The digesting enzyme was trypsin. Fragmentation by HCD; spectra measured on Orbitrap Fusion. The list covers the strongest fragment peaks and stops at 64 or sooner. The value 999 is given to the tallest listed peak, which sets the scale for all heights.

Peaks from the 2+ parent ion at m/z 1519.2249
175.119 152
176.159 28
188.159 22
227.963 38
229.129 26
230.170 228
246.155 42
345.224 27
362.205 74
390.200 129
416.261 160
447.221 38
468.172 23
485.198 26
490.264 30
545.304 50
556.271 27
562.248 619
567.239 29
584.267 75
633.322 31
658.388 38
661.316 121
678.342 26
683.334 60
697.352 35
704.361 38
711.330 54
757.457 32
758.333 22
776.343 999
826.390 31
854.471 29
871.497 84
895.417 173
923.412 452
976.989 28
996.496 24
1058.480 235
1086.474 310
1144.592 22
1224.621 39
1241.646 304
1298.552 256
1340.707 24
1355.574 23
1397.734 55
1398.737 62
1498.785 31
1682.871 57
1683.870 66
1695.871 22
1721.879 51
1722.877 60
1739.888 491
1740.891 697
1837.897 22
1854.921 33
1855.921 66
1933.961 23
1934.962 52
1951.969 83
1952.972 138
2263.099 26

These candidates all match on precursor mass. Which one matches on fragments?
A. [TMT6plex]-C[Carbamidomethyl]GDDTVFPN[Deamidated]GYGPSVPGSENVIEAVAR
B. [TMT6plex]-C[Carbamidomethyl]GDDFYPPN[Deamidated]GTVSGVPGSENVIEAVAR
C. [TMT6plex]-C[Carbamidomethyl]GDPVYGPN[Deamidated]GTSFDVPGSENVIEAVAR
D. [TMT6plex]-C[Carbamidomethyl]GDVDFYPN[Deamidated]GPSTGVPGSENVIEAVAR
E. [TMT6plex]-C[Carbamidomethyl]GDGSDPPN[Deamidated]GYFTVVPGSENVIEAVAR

[TMT6plex]-C[Carbamidomethyl]GDVDFYPN[Deamidated]GPSTGVPGSENVIEAVAR, option D. The b and y ions that match come to 14 for A, 15 for B, 14 for C, 26 for D and 14 for E.

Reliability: 0.99
Assigned peaks: 175.12: y1; 246.16: y2; 345.22: y3; 416.26: y4; 545.30: y5; 658.39: y6; 757.46: y7; 871.50: y8; 1144.59: y11; 1241.65: y12; 1340.71: y13; 1397.73: y14; 1498.79: y15; 1682.87: y17; 1739.89: y18; 1854.92: y19; 1951.97: y20; 390.20: b1; 447.22: b2; 562.25: b3; 661.32: b4; 776.34: b5; 923.41: b6; 1086.47: b7; 1298.55: b9; 1355.57: b10; 229.13: y2-17; 854.47: y8-17; 1224.62: y12-17; 1721.88: y18-18; 1722.88: y18-17; 1837.90: y19-17; 1933.96: y20-18; 758.33: b5-18; 362.21: a1; 633.32: a4; 895.42: a6; 1058.48: a7; 485.20: internal-PGSEN; 584.27: internal-PGSENV; 230.17: cleaved tag; 1398.74: y14 iso1; 1683.87: y17 iso1; 1740.89: y18 iso1; 1855.92: y19 iso1; 1934.96: y20-18 iso1; 1952.97: y20 iso1